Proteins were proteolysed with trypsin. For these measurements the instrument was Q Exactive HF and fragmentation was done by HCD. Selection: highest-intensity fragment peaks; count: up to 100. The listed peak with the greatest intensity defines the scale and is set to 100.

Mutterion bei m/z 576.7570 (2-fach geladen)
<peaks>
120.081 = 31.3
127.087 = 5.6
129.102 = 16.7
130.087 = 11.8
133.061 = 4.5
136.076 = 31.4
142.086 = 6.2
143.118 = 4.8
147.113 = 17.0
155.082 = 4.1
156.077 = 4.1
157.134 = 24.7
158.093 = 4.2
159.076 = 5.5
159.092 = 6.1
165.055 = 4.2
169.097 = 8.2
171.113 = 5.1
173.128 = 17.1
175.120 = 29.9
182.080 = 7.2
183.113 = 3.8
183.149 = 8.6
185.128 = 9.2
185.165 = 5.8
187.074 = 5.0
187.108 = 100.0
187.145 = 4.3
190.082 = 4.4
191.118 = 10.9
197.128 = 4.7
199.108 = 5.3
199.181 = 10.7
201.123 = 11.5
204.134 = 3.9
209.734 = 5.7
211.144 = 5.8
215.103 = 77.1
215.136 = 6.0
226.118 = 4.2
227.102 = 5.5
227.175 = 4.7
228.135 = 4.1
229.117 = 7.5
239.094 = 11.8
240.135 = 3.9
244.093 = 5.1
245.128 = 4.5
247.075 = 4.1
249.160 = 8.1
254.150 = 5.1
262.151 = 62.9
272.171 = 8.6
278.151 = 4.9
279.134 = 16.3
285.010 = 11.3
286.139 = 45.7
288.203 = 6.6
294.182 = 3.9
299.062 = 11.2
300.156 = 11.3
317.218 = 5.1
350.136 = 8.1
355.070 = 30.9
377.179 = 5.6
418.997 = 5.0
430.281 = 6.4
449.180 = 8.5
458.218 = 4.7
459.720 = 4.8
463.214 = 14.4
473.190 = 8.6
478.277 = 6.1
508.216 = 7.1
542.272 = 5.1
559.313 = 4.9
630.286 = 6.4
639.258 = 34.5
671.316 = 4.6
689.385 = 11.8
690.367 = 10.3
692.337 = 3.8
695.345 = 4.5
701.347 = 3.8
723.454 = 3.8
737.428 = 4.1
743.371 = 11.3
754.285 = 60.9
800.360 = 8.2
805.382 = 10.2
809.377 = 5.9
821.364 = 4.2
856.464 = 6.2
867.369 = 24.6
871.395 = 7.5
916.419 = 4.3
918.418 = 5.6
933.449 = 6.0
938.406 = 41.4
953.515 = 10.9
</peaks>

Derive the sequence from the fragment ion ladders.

The 2+ precursor at m/z 576.7570 corresponds to a neutral mass of 1151.499 Da.

y ladder from the C-terminus, baseline water + proton = 19.018:
y1 175.120: +156.102 = R
y2 262.151: +87.031 = S
y3 377.179: +115.028 = D
y4 508.216: +131.037 = M
y5 639.258: +131.042 = M
y6 754.285: +115.027 = D
y7 867.369: +113.084 = L/I
y8 938.406: +71.037 = A
Spacing between the final y ion and MH+: 214.10 = possibly D + V

In the b series, reading runs from the N-terminus and begins at a proton (1.007):
b2 215.103: +214.096 = possibly D + V
b3 286.139: +71.036 = A

What the steps support is [214.096 Da]ALDMMDSR; they leave the rest open. Mass does not tell L from I, so L stands for either.

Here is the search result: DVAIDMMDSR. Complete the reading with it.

214.096 = DV (calculated 214.095)
Total: 1151.495 Da calculated, 1151.499 Da from the precursor.

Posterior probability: 0.99
Interpreted peaks: 175.120 (y1), 262.151 (y2), 377.179 (y3), 508.216 (y4), 639.258 (y5), 754.285 (y6), 867.369 (y7), 938.406 (y8), 215.103 (b2), 286.139 (b3), 158.093 (y1-NH3), 187.108 (a2), 143.118 (int VA-CO), 157.134 (int AI-CO), 171.113 (int VA), 185.128 (int AI), 201.123 (int ID-CO), 229.117 (int ID), 247.075 (int DM), 300.156 (int AID)